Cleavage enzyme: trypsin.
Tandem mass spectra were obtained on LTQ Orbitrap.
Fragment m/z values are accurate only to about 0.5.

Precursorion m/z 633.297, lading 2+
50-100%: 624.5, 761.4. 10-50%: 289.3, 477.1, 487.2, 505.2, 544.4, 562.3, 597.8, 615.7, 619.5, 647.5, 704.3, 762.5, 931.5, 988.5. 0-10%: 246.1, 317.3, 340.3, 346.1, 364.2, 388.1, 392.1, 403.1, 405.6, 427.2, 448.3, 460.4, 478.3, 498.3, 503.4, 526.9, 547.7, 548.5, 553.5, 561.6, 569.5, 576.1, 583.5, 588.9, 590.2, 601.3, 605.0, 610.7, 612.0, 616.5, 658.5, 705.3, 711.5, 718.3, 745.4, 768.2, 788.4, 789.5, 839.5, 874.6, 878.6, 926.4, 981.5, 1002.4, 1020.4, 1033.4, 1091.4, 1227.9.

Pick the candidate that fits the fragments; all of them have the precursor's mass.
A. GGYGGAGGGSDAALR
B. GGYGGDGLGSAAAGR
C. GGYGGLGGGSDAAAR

Choice C (GGYGGLGGGSDAAAR). Count the b and y ions that match: 7 for A, 8 for B and 20 for C.

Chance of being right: 0.99
Marked peaks: 624.5 = p-H2O 2+; 761.4 = y9; 704.3 = y8; 505.2 = b6; 487.2 = b6-H2O; 544.4 = b7-H2O; 931.5 = y11; 988.5 = y12; 762.5 = y9 iso1; 647.5 = y7; 562.3 = b7; 619.5 = b8; 601.3 = b8-H2O; 590.2 = y6; 658.5 = b9-H2O; 874.6 = y10; 503.4 = y5; 1020.4 = b13; 388.1 = y4; 1091.4 = b14; 392.1 = b5; 246.1 = y2; 364.2 = a5; 605.0 = y14 2+; 317.3 = y3; 705.3 = y8 iso1; 745.4 = b10-H2O; 1002.4 = b13-H2O